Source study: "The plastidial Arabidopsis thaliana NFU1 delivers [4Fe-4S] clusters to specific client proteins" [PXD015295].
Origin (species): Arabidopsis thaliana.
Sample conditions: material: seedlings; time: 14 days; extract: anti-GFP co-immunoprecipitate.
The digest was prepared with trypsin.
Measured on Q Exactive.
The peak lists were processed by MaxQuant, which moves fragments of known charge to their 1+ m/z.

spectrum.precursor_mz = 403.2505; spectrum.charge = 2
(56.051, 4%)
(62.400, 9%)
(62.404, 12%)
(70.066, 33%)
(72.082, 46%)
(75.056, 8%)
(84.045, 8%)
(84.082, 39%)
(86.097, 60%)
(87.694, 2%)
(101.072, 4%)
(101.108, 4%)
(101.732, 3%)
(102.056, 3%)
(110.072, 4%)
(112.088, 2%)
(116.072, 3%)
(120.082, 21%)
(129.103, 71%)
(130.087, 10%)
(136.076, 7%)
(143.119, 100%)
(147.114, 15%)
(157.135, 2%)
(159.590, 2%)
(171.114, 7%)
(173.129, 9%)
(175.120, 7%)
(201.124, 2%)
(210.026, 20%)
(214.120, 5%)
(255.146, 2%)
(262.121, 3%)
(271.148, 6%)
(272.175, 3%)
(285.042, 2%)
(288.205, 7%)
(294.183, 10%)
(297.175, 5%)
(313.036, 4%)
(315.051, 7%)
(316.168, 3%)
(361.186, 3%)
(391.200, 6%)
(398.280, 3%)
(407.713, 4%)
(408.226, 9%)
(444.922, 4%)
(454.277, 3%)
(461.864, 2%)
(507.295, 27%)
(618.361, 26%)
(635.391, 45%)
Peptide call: GIKVNFK [98%]
Calculated mass: 804.4858 Da
Precursor mass error: +0.8 ppm
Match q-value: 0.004
Organism: Aequorea victoria
Cleavage: one end was not made by the enzyme
Order taken from the database: G1-I2
Ions assigned:
(56.051, 4%) ?
(62.400, 9%) ?
(62.404, 12%) ?
(70.066, 33%) ?
(72.082, 46%) imm(V)
(75.056, 8%) ?
(84.045, 8%) ?
(84.082, 39%) imm(K-NH3)
(86.097, 60%) imm(L/I)
(87.694, 2%) ?
(101.072, 4%) ?
(101.108, 4%) imm(K)
(101.732, 3%) ?
(102.056, 3%) ?
(110.072, 4%) ?
(112.088, 2%) ?
(116.072, 3%) ?
(120.082, 21%) imm(F)
(129.103, 71%) y1-H2O+
(130.087, 10%) y1-NH3+
(136.076, 7%) ?
(143.119, 100%) a2+
(147.114, 15%) y1+
(157.135, 2%) ?
(159.590, 2%) ?
(171.114, 7%) b2+
(173.129, 9%) ?
(175.120, 7%) ?
(201.124, 2%) ?
(210.026, 20%) ?
(214.120, 5%) internal-VN
(255.146, 2%) ?
(262.121, 3%) internal-NF
(271.148, 6%) ?
(272.175, 3%) ?
(285.042, 2%) ?
(288.205, 7%) ?
(294.183, 10%) y2+
(297.175, 5%) ?
(313.036, 4%) ?
(315.051, 7%) ?
(316.168, 3%) ?
(361.186, 3%) internal-VNF
(391.200, 6%) y3-NH3+
(398.280, 3%) b4+
(407.713, 4%) ?
(408.226, 9%) y3+
(444.922, 4%) ?
(454.277, 3%) ?
(461.864, 2%) ?
(507.295, 27%) y4+
(618.361, 26%) y5-NH3+
(635.391, 45%) y5+